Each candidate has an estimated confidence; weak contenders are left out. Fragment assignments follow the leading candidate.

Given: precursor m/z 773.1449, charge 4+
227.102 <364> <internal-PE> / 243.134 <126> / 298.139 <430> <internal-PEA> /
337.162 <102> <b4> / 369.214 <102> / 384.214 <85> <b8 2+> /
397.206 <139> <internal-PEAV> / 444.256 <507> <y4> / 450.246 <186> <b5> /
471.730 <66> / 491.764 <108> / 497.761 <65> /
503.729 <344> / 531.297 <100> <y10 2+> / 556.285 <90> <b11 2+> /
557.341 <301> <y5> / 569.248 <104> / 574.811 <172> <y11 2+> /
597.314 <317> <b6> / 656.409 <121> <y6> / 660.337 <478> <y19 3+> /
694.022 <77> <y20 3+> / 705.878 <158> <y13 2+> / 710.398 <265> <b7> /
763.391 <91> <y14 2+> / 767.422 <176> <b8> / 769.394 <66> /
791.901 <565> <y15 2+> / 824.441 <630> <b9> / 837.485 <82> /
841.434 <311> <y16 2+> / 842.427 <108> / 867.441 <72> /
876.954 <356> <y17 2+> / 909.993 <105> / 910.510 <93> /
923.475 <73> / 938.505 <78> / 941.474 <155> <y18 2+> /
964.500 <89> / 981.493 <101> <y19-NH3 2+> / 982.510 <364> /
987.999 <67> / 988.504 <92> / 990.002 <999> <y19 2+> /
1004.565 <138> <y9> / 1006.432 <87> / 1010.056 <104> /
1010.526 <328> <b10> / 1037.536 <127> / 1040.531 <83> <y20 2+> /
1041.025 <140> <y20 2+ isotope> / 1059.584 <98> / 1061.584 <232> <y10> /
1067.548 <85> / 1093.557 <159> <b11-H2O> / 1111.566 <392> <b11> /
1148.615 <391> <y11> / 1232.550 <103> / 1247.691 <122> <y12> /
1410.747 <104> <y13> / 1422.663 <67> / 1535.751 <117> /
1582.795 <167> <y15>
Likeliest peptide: HAGAIFLGGWTPEAVGDYVSGPNHVLPTAR
Posterior probability: 99%
Other contenders: none
Modifications: none
Chemical formula: C141H209N39O40
Theoretical neutral mass: 3088.5519 Da
Bond coverage: 21 of 29
Source protein: Histidinol dehydrogenase (hisD, A1B3F7)
Location: 345-374
Taxon: Paracoccus denitrificans
Neutral mass: 3088.550 Da

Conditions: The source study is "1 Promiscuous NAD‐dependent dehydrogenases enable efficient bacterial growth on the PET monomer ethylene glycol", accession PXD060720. Derived from Paracoccus denitrificans SD1. Conditions of this sample: material: cells. Enzymatic digestion was performed using trypsin. Spectra were recorded on Orbitrap Exploris 480 using HCD fragmentation.